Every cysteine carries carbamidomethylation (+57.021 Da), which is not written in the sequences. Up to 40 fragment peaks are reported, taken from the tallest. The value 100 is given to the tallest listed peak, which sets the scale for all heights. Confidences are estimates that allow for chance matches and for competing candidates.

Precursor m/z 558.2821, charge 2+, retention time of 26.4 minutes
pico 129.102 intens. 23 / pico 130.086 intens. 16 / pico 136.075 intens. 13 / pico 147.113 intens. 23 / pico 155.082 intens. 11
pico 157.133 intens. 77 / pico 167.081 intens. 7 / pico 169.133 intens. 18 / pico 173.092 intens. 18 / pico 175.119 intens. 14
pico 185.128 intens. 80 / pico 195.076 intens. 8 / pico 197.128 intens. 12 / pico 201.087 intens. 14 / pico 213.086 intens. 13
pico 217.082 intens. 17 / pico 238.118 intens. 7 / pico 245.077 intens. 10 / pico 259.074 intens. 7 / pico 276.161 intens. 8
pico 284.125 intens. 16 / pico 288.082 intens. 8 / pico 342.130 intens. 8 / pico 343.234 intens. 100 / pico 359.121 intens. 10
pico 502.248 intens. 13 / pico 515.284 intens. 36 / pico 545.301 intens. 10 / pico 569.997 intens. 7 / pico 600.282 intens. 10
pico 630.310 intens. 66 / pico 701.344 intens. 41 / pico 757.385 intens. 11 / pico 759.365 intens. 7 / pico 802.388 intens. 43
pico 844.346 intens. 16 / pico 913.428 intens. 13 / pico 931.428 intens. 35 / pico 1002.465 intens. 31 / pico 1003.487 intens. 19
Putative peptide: IAETAN(deam)GDPVK [99%]
PTMs: deamidation on N6
Formula: C47H78N12O19
Mass error: -0.9 ppm
Share of listed intensity explained: 77%
Cleavages seen: 8 of 10
Protein: Competence-damage protein (Rmet_2064, Q1LLN3)
Protein positions: 103-113
Species: Cupriavidus metallidurans
Neutral mass: 1114.550 Da
Order not shown by the fragments: G7-D8, P9-V10
Peaks accounted for:
129.102: y1-H2O+
130.086: y1-NH3+
147.113: y1+
155.082: internal-TA-H2O
157.133: a2+
169.133: internal-PV-CO
173.092: internal-TA
185.128: b2+
197.128: internal-PV
201.087: internal-AE
213.086: internal-DP
288.082: internal-N(deam)GD
343.234: y3+
359.121: internal-AN(deam)GD
515.284: y5+
630.310: y6+
701.344: y7+
802.388: y8+
913.428: y9-H2O+
931.428: y9+
1002.465: y10+

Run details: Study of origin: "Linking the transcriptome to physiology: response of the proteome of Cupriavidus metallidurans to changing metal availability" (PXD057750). The sample is from Cupriavidus metallidurans CH34. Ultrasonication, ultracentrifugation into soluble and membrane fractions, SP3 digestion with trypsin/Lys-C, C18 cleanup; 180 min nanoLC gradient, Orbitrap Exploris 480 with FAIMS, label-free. The sample: medium: Tris-buffered mineral salt medium with sodium gluconate. The peptides come from proteins digested with trypsin. The instrument was Orbitrap Exploris 480, and the fragmentation method was HCD.